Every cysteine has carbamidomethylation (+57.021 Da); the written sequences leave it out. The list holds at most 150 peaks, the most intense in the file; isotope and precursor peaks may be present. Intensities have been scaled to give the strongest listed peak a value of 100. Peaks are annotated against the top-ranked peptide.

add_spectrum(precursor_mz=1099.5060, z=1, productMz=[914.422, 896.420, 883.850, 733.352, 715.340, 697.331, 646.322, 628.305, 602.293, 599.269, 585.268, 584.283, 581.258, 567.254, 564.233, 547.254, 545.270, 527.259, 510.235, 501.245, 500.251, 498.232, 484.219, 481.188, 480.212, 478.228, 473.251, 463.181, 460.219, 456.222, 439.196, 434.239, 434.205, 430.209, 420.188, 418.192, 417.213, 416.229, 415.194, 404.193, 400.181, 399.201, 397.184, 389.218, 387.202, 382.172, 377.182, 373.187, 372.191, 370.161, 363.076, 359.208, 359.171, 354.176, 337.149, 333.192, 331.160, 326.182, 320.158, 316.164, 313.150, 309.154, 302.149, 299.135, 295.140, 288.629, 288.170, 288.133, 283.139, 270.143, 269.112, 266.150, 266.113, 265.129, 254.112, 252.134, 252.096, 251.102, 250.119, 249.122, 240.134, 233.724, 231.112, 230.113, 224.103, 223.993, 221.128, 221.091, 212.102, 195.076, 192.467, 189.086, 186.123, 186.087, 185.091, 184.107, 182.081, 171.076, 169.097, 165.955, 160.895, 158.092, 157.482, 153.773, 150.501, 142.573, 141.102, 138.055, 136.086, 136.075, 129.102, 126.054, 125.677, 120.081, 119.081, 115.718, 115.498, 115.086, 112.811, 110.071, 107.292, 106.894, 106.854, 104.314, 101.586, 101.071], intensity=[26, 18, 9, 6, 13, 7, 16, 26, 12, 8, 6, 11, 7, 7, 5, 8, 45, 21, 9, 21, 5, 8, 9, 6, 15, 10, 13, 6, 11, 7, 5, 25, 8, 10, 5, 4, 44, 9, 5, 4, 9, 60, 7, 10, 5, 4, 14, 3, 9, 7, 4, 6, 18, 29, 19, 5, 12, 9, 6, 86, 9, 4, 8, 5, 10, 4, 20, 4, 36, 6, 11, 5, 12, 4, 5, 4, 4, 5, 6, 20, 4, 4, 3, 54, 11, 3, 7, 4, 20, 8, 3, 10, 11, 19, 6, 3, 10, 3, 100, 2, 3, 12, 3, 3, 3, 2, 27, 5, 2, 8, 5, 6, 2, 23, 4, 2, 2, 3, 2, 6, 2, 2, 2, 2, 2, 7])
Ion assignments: 182.081 = y1 +Y | 269.112 = y2 +S | 370.161 = y3 +T | 599.269 = y5 +TQ | 914.422 = y8 +PAF | 186.087 = b2 +NA | 283.139 = b3 +P | 354.176 = b4 +A | 501.245 = b5 +F | 602.293 = b6 +T | 251.102 = y2-H2O | 480.212 = y4-H2O | 581.258 = y5-H2O | 896.420 = y8-H2O | 484.219 = b5-NH3 | 584.283 = b6-H2O | 585.268 = b6-NH3 | 158.092 = a2 | 326.182 = a4 | 473.251 = a5 | 240.134 = int APA | 302.149 = int AFT-H2O | 313.150 = int TQT-H2O | 316.164 = int PAF | 320.158 = int AFT | 331.160 = int TQT | 359.171 = int FTQ-H2O | 377.182 = int FTQ | 387.202 = int APAF | 417.213 = int PAFT | 418.192 = int TQTS | 478.228 = int FTQT | 545.270 = int PAFTQ | 646.322 = int PAFTQT | 101.071 = Q immonium | 120.081 = F immonium | 136.075 = Y immonium
Candidates:
- NAPAFTQTSY | 0.99
Modifications: none | Elemental formula: C49H70N12O17 | Calculated monoisotopic mass: 1098.4982 Da | Error: +0.5 ppm | Explained intensity: 43% | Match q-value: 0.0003 | Order not fixed by the main ion series: N1-A2

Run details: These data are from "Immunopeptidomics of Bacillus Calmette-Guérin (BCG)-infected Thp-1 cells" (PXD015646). Conditions of this sample: organism: Homo sapiens infected with Mycobacterium bovis BCG; strain: THP-1; material: macrophage-like cells (PMA-differentiated); treatment: infection with BCG-GFP; extract: HLA class I-bound peptides (W6/32 immunoprecipitation); fraction: pooled odd HPLC fractions. Keep in mind that nobody digested this sample with a protease before measuring it. Which instrument? Orbitrap Fusion Lumos.